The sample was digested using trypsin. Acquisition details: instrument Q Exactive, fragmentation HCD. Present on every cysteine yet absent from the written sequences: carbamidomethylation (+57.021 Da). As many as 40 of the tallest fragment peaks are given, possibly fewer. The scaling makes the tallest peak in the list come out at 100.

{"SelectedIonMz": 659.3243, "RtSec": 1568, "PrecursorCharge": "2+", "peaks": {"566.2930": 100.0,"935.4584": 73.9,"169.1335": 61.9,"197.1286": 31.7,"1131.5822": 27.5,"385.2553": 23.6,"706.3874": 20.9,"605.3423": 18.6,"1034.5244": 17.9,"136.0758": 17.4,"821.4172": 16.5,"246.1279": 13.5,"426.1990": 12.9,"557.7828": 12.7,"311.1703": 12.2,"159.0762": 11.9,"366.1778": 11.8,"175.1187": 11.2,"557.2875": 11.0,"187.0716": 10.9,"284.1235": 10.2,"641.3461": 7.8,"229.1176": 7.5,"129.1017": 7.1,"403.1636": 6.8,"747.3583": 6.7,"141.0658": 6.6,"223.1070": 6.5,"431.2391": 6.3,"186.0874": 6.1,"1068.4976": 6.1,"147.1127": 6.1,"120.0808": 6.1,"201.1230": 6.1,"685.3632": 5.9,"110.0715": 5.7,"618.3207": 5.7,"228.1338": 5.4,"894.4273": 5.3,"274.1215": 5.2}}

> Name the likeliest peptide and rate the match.
- GQ(deam)PVNDTGYPIR [0.98]

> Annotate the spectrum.
566.29 y10++
935.46 y8
169.13 internal-PV-CO
197.13 internal-PV
1131.58 y10
385.26 y3
706.39 y6
605.34 y5
1034.52 y9
136.08 imm(Y)
821.42 y7
426.20 internal-PVND
557.78 y10-NH3++
311.17 internal-PVN
159.08 a2
175.12 y1
557.29 y10-H2O++
187.07 b2
284.12 b3

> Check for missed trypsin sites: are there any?
Zero missed sites.